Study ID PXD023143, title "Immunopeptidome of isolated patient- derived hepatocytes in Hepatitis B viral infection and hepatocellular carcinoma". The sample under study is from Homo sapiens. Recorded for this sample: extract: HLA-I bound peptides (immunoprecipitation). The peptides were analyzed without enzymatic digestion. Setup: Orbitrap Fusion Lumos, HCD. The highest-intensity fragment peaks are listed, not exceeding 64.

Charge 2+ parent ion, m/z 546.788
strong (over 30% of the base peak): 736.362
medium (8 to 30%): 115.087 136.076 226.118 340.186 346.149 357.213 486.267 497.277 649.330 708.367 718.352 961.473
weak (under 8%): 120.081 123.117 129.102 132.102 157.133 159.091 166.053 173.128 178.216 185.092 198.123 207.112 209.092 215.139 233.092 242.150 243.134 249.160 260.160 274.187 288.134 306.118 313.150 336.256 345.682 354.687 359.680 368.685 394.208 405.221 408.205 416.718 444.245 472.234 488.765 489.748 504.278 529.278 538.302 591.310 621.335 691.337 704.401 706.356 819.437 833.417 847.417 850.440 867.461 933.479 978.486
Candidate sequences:
1. RSEIYSPQL (likely)
Measured neutral mass: 1091.561 Da
Fragment assignments:
132.102	y1
260.160	y2
357.213	y3
444.245	y4
486.267	b4
649.330	b5
736.362	b6
368.685	b6^2
833.417	b7
961.473	b8
242.150	y2-18
243.134	y2-17
340.186	y3-17
718.352	b6-18
359.680	b6-18^2
408.205	b7-18^2
472.234	b8-18^2
621.335	a5
708.367	a6
933.479	a8
185.092	int(SP)
198.123	int(PQ-28)
226.118	int(PQ)
313.150	int(SPQ)
136.076	immonium Y